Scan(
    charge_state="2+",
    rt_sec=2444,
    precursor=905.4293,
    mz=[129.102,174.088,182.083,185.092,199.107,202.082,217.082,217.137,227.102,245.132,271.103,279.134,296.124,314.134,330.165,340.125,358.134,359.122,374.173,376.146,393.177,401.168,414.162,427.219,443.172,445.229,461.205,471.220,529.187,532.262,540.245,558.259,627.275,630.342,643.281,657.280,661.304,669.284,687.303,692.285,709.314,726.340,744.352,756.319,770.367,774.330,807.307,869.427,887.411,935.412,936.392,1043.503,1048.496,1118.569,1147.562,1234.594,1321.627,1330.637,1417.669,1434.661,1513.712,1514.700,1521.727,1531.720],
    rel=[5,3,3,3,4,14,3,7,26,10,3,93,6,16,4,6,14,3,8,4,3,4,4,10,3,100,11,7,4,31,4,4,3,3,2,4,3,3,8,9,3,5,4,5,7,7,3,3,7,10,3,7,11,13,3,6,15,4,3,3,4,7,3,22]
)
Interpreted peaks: 174.088 a2, 182.083 y1, 202.082 b2, 271.103 b3-H2O, 279.134 y2, 358.134 b4-H2O, 359.122 b4-NH3, 376.146 b4, 393.177 y3, 414.162 int. PDSN, 471.220 b5-H2O, 692.285 y6, 744.352 b8-H2O, 807.307 y7, 935.412 y8, 1048.496 y9, 1118.569 b11, 1147.562 y10, 1234.594 y11, 1321.627 y12, 1330.637 b13, 1417.669 b14, 1513.712 b15-H2O, 1514.700 b15-NH3, 1521.727 y14, 1531.720 b15
Best candidate: NSSSISSVLKDPDSNPY
Estimated probability: 0.99
Theoretical neutral mass: 1808.8428 Da | From protein: RNA-binding protein FXR2 (FXR2, P51116) | Measured neutral mass: 1808.844 Da

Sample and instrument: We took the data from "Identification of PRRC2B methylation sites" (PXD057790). Sample species: Homo sapiens. Anti-HA immunoprecipitation from HEK 293T cells; S-trap digestion with chymotrypsin, reduction and alkylation, Oasis HLB cleanup; nanoAcquity nanoLC on Q Exactive Plus, DDA Top10; Proteome Discoverer search for arginine methylation. Conditions of this sample: strain: HEK 293T; extract: chymotrypsin digest. Protease for the digest: chymotrypsin. Note that fragmentation was by HCD.